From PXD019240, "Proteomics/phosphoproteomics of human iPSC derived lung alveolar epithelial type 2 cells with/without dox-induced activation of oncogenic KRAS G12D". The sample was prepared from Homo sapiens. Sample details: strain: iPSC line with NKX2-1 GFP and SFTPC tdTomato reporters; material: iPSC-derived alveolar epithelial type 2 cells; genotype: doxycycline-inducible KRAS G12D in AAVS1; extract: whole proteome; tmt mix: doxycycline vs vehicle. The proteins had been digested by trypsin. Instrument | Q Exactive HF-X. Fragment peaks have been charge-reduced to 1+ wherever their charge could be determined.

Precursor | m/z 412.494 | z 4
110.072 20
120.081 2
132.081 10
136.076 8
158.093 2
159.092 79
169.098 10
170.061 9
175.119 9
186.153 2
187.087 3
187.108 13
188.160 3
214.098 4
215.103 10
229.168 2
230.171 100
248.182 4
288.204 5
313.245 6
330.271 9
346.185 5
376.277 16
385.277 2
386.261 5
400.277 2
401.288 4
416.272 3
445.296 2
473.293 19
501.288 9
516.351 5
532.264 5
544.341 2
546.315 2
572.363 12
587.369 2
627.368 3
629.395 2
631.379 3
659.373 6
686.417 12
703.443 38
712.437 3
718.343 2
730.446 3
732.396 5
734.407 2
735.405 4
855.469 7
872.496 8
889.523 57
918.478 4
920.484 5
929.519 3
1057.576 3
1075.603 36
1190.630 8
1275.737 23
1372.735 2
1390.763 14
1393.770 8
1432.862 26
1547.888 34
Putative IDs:
  VDK(tmt)WWGNRK(tmt) - near certain, 99%
Chemical formula: C71[13C]8H121N19[15N]2O17
Matched intensity: 65%
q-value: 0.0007
Residues whose order the peaks leave open: G6-R8
Annotated peaks: 159.092 W immonium, 187.108 a(2), 215.103 b(2), 230.171 cleaved tag, 376.277 y(1), 445.296 int. DK(tmt)-CO, 473.293 int. DK(tmt), 572.363 b(3), 629.395 y(3)-NH3, 659.373 int. DK(tmt)W, 686.417 y(4)-NH3, 703.443 y(4), 872.496 y(5)-NH3, 889.523 y(5), 1075.603 y(6), 1432.862 y(7), 1547.888 y(8)